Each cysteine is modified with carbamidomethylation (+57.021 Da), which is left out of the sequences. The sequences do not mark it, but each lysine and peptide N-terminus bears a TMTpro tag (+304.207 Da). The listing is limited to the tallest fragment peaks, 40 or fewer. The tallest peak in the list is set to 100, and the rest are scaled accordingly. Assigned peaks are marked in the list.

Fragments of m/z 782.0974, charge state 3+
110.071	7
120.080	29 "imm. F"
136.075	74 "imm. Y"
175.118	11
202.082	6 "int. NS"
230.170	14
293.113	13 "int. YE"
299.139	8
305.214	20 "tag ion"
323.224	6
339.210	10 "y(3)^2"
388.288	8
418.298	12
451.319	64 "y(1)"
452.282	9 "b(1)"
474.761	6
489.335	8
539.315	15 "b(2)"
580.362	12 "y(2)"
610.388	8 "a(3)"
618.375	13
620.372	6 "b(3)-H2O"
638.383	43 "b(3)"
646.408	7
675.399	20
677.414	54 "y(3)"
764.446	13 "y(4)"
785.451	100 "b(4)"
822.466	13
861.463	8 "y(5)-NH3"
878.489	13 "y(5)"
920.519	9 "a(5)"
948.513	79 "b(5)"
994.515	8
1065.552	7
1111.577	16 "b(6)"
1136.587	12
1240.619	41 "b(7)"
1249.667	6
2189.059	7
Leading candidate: FSVFYYEILNSPEK (0.99)
Error: +2.4 ppm | Intensity explained: 79% | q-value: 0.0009 | Measured neutral mass: 2343.270 Da

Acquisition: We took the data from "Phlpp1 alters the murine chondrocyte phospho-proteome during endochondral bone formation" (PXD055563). Species sampled: Mus musculus. Sample details: material: chondrocytes; extract: total protein (unenriched); fraction: 06. Protein cleavage by trypsin. Data were collected on Orbitrap Fusion Lumos.